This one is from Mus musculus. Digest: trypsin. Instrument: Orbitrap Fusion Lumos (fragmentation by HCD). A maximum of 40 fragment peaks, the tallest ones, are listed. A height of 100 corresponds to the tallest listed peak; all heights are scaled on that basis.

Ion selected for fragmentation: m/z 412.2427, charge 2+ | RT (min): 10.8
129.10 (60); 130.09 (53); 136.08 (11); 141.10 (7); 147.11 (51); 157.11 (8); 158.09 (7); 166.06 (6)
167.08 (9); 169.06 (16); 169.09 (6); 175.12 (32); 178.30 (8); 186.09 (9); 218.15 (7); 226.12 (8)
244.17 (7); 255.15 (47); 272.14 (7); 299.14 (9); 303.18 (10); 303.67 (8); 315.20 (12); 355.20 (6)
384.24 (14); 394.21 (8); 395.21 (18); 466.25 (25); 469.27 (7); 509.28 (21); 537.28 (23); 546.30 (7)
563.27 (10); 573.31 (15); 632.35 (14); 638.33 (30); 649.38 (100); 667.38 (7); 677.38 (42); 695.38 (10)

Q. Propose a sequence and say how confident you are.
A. RPTGPPAK
Confidence: very likely
Could also be: n/a

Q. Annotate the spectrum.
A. 129.10 [y1-H2O], 130.09 [y1-NH3], 147.11 [y1], 218.15 [y2], 255.15 [b5²⁺], 303.67 [b6²⁺], 315.20 [y3], 355.20 [b3], 394.21 [b4-H2O], 395.21 [b4-NH3], 469.27 [y5], 509.28 [b5], 649.38 [y7-H2O], 667.38 [y7], 677.38 [b7]

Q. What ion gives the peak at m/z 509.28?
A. m/z 509.28 is labelled b5, which refers to the first 5 residues (RPTGP), charge 1+.

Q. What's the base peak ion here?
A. The ion at m/z 649.38 is y7-H2O, corresponding to the last 7 residues (PTGPPAK), charge 1+ after loss of water.